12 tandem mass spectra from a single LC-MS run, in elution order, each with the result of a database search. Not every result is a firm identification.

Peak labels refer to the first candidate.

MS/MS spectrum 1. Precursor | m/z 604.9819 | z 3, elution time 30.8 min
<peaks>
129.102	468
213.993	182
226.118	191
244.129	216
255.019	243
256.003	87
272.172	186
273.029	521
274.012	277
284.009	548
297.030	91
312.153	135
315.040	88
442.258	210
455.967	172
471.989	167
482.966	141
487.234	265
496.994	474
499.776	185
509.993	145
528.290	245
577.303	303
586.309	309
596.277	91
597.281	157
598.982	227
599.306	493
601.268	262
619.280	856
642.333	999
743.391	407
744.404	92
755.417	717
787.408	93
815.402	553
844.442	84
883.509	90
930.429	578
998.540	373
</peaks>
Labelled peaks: {"y2": 272.172, "y4": 528.290, "y5": 642.333, "y6": 755.417, "y7": 883.509, "y7++": 442.258, "y8": 998.540, "y8++": 499.776, "b6": 619.280, "b8": 815.402, "b9": 930.429, "b11++": 586.309, "b6-H2O": 601.268, "b11-H2O++": 577.303, "a8": 787.408, "parent-H2O+++": 598.982, "parent-NH3+++": 599.306, "internal QP": 226.118, "internal DK": 244.129}
Call: RSNSSSPVDKLNQQPR (good, 90%)
Protein match: Vasculin (GPBP1, Q86WP2); Neutral mass: 1811.924 Da

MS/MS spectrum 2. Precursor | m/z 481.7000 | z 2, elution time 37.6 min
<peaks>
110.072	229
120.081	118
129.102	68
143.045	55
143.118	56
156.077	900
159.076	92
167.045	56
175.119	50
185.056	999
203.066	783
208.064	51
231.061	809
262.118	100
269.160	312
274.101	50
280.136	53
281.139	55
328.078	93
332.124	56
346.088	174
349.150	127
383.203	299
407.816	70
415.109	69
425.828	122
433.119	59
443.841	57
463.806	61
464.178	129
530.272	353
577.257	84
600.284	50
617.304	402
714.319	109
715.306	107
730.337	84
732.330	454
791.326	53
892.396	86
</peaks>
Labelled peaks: {"y1": 156.077, "y2": 269.160, "y3": 383.203, "y4": 530.272, "y5": 617.304, "y6": 732.330, "b2": 231.061, "b3": 346.088, "b4": 433.119, "y6-H2O": 714.319, "y6-NH3": 715.306, "b3-H2O": 328.078, "b4-H2O": 415.109, "a2": 203.066, "internal FN": 262.118, "internal SFN": 349.150, "internal DSFN": 464.178, "imm(H)": 110.072, "imm(F)": 120.081}
Call: DDDSFNLH (good, 90%)
Protein match: Vasculin (GPBP1, Q86WP2); Neutral mass: 961.385 Da

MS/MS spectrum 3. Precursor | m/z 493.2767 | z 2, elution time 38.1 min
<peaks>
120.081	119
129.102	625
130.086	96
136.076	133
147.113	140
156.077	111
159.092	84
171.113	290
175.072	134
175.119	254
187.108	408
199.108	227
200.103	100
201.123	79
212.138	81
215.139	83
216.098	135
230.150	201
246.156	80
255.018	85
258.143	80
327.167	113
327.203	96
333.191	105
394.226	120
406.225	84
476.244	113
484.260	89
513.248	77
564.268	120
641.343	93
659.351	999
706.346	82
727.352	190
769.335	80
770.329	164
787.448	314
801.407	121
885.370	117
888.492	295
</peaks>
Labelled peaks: {"y1": 147.113, "y2": 333.191, "y5": 659.351, "y6": 787.448, "y6++": 394.226, "y7": 888.492, "b2": 199.108, "b3": 327.203, "y1-H2O": 129.102, "y1-NH3": 130.086, "y5-H2O": 641.343, "a2": 171.113, "internal TK-H2O": 212.138, "internal TK": 230.150, "internal PTQ": 327.167, "internal PTQW": 513.248, "imm(W)": 159.092}
Call: PTKPTQWK (firm, 99%)
Protein match: Vasculin (GPBP1, Q86WP2); Neutral mass: 984.539 Da

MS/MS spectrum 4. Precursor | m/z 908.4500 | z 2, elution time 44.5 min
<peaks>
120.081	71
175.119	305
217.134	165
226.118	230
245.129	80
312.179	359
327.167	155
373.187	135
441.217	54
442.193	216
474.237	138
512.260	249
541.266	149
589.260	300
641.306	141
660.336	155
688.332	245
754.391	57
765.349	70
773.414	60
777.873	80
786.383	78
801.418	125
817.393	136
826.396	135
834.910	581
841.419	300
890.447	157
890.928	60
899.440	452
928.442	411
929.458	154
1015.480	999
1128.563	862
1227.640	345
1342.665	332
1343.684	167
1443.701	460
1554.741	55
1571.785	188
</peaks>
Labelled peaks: {"y1": 175.119, "y2": 312.179, "y3": 441.217, "y4": 512.260, "y5": 641.306, "y6": 754.391, "y7": 841.419, "y8": 928.442, "y9": 1015.480, "y10": 1128.563, "y11": 1227.640, "y12": 1342.665, "y13": 1443.701, "y14": 1571.785, "y14++": 786.383, "y15++": 834.910, "b2": 245.129, "b3": 373.187, "b4": 474.237, "b5": 589.260, "b6": 688.332, "b7": 801.418, "y14-NH3": 1554.741, "y14-NH3++": 777.873, "y15-NH3++": 826.396, "a2": 217.134, "a6": 660.336, "parent-H2O++": 899.440, "internal PQ": 226.118, "internal PQT": 327.167, "internal PQTD": 442.193, "internal PQTDV": 541.266, "imm(F)": 120.081}
Call: FPQTDVLSSSLEAEHR (firm, 99%)
Protein match: Vasculin (GPBP1, Q86WP2); Neutral mass: 1814.885 Da

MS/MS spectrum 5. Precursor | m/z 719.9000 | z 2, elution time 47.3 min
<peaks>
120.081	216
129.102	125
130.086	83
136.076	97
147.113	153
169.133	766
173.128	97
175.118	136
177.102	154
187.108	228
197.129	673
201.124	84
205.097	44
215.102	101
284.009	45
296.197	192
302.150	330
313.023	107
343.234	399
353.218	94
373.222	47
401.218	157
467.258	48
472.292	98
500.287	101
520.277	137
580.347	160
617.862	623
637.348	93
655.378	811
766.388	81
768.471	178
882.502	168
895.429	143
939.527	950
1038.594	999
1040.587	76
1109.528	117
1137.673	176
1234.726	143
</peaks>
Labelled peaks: {"y1": 147.113, "y3": 343.234, "y6": 655.378, "y8": 882.502, "y9": 939.527, "y10": 1038.594, "y11": 1137.673, "y12": 1234.726, "y12++": 617.862, "b2": 205.097, "b3": 302.150, "b4": 401.218, "b5": 500.287, "y1-H2O": 129.102, "y1-NH3": 130.086, "a2": 177.102, "a4": 373.222, "a5": 472.292, "internal PV-CO": 169.133, "internal PV": 197.129, "internal PVV": 296.197, "internal PVVG": 353.218, "internal PVVGN": 467.258, "internal PVVGNL": 580.347, "imm(F)": 120.081}
Call: GFPVVGNLPSQPVK (good, 90%)
Protein match: Vasculin (GPBP1, Q86WP2); Neutral mass: 1437.785 Da

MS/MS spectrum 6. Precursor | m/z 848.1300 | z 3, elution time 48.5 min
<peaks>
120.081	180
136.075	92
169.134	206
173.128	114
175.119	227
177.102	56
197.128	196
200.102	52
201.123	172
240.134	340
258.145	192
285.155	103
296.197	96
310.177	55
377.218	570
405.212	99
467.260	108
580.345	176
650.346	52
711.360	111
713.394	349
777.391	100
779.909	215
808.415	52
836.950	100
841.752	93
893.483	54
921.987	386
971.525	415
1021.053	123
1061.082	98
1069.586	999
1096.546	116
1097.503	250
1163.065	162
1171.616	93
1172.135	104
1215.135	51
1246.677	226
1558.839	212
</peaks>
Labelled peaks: {"y2": 310.177, "y6": 650.346, "y8": 808.415, "y12": 1246.677, "y15": 1558.839, "y15++": 779.909, "y17++": 893.483, "y18++": 921.987, "y19++": 971.525, "y20++": 1021.053, "y21++": 1069.586, "y23++": 1171.616, "y24++": 1215.135, "b2": 201.123, "b3": 258.145, "b4": 405.212, "y21-NH3++": 1061.082, "b3-H2O": 240.134, "a2": 173.128, "a4": 377.218, "internal PV-CO": 169.134, "internal PV": 197.128, "internal GNL": 285.155, "internal PVV": 296.197, "internal PVVGN": 467.260, "internal PVVGNL": 580.345, "imm(F)": 120.081, "imm(Y)": 136.075}
Call: LSGFPVVGNLPSQPVKNGTGPSVYK (firm, 99%)
Protein match: Vasculin (GPBP1, Q86WP2); Neutral mass: 2541.368 Da

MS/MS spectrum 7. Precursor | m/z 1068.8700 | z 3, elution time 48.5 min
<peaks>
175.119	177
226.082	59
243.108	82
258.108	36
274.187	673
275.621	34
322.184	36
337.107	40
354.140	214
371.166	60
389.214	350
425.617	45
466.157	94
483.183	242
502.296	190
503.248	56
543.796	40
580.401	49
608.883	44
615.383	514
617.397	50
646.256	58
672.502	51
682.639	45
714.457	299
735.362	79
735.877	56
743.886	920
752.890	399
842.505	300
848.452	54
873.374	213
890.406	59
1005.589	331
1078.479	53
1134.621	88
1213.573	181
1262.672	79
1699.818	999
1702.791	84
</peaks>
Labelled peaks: {"y1": 175.119, "y2": 274.187, "y3": 389.214, "y4": 502.296, "y5": 615.383, "y6": 714.457, "y7": 842.505, "y9": 1134.621, "y10": 1262.672, "b14": 1699.818, "internal QE": 258.108}
Call: VESQLAEIRC[Carbamidomethyl]DLERQN[Deamidated]QEYQVLLDVR (speculative, 35%); or VESQLAEIRC[Carbamidomethyl]DLERQ[Deamidated]NQEYQVLLDVR (speculative, 20%); or VESQ[Deamidated]LAEIRC[Carbamidomethyl]DLERQNQEYQVLLDVR (speculative, 20%); or VESQLAEIRC[Carbamidomethyl]DLERQNQEYQVLLDVR via the M+1 peak (speculative, 10%)
Protein match: Keratin, type I cuticular Ha4 (KRT34, O76011); Neutral mass: 3203.588 Da

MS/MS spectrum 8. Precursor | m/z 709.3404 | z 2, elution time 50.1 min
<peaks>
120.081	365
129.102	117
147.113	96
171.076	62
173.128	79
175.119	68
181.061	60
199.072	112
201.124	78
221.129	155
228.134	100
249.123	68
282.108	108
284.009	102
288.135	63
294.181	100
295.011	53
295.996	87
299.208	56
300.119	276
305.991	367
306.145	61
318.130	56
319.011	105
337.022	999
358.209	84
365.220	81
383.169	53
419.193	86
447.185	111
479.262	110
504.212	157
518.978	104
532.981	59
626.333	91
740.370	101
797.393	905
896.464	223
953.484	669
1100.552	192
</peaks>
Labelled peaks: {"y1": 147.113, "y2": 294.181, "y3": 365.220, "y4": 479.262, "y5": 626.333, "y6": 740.370, "y7": 797.393, "y8": 896.464, "y9": 953.484, "y10": 1100.552, "b3": 318.130, "y1-H2O": 129.102, "b2-H2O": 199.072, "b3-H2O": 300.119, "b4-H2O": 447.185, "b5-H2O": 504.212, "internal TF-CO": 221.129, "internal TF": 249.123, "internal TFG-H2O": 288.135, "internal TFG": 306.145, "imm(F)": 120.081}
Call: ESTFGVGNFNAFK (firm, 99%)
Protein match: Vasculin (GPBP1, Q86WP2); Neutral mass: 1416.666 Da

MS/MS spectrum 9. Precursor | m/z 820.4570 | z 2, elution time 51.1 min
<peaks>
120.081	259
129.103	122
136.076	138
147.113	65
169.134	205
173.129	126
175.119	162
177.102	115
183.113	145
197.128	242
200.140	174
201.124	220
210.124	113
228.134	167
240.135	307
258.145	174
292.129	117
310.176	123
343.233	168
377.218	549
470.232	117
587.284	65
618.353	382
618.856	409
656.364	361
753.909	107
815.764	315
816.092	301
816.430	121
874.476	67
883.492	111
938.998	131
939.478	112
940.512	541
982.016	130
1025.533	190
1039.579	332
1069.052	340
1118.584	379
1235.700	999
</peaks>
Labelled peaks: {"y1": 147.113, "y3": 343.233, "y6": 656.364, "y8": 883.492, "y9": 940.512, "y10": 1039.579, "y12": 1235.700, "y12++": 618.353, "b2": 201.124, "b3": 258.145, "y1-H2O": 129.103, "b2-H2O": 183.113, "b3-H2O": 240.135, "a2": 173.129, "internal PV-CO": 169.134, "internal PV": 197.128, "internal NL-CO": 200.140, "internal NL": 228.134, "internal SGF": 292.129, "imm(F)": 120.081, "y12++ isotope": 618.856}
Call: LSGFPVVGNLPSQ[Deamidated]PVK (firm, 98%)
Protein match: Vasculin (GPBP1, Q86WP2); Neutral mass: 1638.899 Da

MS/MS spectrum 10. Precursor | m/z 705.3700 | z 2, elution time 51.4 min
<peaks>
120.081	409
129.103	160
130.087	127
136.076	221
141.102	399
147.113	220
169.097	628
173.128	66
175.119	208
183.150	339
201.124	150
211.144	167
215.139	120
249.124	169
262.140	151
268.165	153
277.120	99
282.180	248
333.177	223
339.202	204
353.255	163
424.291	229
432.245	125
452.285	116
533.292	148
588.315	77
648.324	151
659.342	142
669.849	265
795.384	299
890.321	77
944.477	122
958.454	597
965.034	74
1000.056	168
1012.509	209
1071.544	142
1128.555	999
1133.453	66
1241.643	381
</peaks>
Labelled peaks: {"y1": 147.113, "y2": 262.140, "y3": 333.177, "y4": 432.245, "y5": 533.292, "y6": 648.324, "y7": 795.384, "y8": 958.454, "y9": 1071.544, "y10": 1128.555, "y11": 1241.643, "y12++": 669.849, "b2": 169.097, "b3": 282.180, "b4": 339.202, "b5": 452.285, "y1-H2O": 129.103, "y1-NH3": 130.087, "a2": 141.102, "a5": 424.291, "internal TV-CO": 173.128, "internal PI-CO": 183.150, "internal TV": 201.124, "internal PI": 211.144, "internal PIG": 268.165, "imm(F)": 120.081, "imm(Y)": 136.076}
Call: APIGLYFDTVADK (firm, 99%)
Protein match: Dual specificity protein phosphatase 14 (DUSP14, O95147); Neutral mass: 1408.725 Da

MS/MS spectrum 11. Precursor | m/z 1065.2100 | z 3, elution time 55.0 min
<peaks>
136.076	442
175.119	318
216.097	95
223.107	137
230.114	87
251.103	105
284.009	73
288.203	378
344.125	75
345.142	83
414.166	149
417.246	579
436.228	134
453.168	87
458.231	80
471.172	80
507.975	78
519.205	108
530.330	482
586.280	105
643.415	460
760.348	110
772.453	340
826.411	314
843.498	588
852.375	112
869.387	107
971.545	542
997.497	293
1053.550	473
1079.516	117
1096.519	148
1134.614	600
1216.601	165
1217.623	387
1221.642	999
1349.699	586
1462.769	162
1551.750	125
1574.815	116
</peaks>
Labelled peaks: {"y1": 175.119, "y2": 288.203, "y3": 417.246, "y4": 530.330, "y5": 643.415, "y6": 772.453, "y7": 843.498, "y8": 971.545, "y9": 1134.614, "y10": 1221.642, "y11": 1349.699, "y12": 1462.769, "b7-NH3": 869.387, "b9-NH3": 1096.519, "internal QS": 216.097, "internal SY-CO": 223.107, "internal SY": 251.103, "internal SEQ": 345.142, "imm(Y)": 136.076}
Call: [Carbamyl]-QTEELNKQVVSSSEQLQSYQAEIIELR via the M+1 peak (good, 85%)
Neutral mass: 3192.608 Da (M+1 peak)

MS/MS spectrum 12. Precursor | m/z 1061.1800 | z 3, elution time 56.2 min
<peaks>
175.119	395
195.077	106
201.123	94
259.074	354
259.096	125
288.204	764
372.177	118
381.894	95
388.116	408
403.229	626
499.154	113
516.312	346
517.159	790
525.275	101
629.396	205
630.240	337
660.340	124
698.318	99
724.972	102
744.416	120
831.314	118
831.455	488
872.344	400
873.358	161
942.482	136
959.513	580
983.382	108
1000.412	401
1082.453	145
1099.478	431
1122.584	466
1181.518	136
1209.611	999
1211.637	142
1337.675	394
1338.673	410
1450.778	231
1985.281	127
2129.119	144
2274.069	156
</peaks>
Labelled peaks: {"y1": 175.119, "y2": 288.204, "y3": 403.229, "y4": 516.312, "y5": 629.396, "y6": 744.416, "y7": 831.455, "y8": 959.513, "y9": 1122.584, "y8-NH3": 942.482, "internal EEL": 372.177}
Call: QMEELNQQVATSSEQLQNYQSDIIDLR via the M+1 peak (good, 85%)
Protein match: Keratin, type I cuticular Ha2 (KRT32, Q14532); Neutral mass: 3180.518 Da (M+1 peak)

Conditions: The sample is from Homo sapiens. The peptide ions were fragmented by HCD.